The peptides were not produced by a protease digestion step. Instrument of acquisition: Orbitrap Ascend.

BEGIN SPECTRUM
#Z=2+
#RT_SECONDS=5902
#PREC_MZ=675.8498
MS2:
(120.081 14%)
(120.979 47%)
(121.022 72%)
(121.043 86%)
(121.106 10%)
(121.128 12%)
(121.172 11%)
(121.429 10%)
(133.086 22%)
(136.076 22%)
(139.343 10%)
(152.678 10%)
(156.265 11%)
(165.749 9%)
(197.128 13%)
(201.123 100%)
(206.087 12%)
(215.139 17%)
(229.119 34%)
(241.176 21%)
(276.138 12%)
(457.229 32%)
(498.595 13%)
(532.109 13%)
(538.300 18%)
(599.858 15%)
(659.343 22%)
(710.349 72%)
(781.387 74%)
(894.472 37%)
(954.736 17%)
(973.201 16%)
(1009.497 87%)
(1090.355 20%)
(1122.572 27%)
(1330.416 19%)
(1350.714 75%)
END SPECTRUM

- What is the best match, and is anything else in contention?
  DIIDLAGDTVRY, 99%

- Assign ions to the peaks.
  136.076 → imm Y
201.123 → a2
229.119 → b2
457.229 → b4
538.300 → y4
710.349 → y6
781.387 → y7
894.472 → y8
1009.497 → y9
1122.572 → y10

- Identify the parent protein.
  Calpain-15 (CAPN15, O75808), residues 320 to 331.

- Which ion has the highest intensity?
  That's a2 at m/z 201.123, in other words the first 2 residues (DI), charge 1+, minus CO.

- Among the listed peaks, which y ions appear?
  y4, y6, y7, y8, y9 and y10.